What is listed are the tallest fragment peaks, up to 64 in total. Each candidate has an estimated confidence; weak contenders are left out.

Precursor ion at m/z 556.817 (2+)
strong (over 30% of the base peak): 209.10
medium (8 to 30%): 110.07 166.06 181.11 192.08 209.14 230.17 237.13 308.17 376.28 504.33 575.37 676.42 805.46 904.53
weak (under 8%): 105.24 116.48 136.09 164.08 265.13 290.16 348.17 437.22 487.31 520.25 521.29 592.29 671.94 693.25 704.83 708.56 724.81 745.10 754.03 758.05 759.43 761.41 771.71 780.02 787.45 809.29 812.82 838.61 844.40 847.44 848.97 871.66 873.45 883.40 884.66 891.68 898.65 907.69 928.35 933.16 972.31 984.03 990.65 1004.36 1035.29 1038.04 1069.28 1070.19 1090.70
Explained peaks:
- y1, 376.28
- y2, 504.33
- y3, 575.37
- y4, 676.42
- y5, 805.46
- y6, 904.53
- y7++, 521.29
- b2, 209.10
- b3, 308.17
- b4, 437.22
- y2-NH3, 487.31
- y5-H2O, 787.45
- b3-H2O, 290.16
- b5-H2O, 520.25
- a2, 181.11
- internal HV-CO, 209.14
- internal HV, 237.13
- immonium H, 110.07
- tag ion, 230.17
Proposed peptides: {"AHVETAQK[TMT6plex]": "very high, 99%"}
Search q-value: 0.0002
Protein: Leucine-rich repeat-containing protein 57 (Lrrc57, Q9D1G5)
Residues: 8-15
Species: Mus musculus
Precursor neutral mass: 1111.619 Da
Order taken from the database: none

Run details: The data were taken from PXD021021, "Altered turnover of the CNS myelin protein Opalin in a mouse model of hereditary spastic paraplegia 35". The biological material was derived from Mus musculus. The sample: material: brain myelin; mixed conditions: wild type and FA2H knockout at 6, 13 and 17 months. The digesting enzyme was trypsin. Mass spectrometer: LTQ Orbitrap Velos. Fragment m/z values are singly charged equivalents where a charge could be assigned, and as recorded otherwise.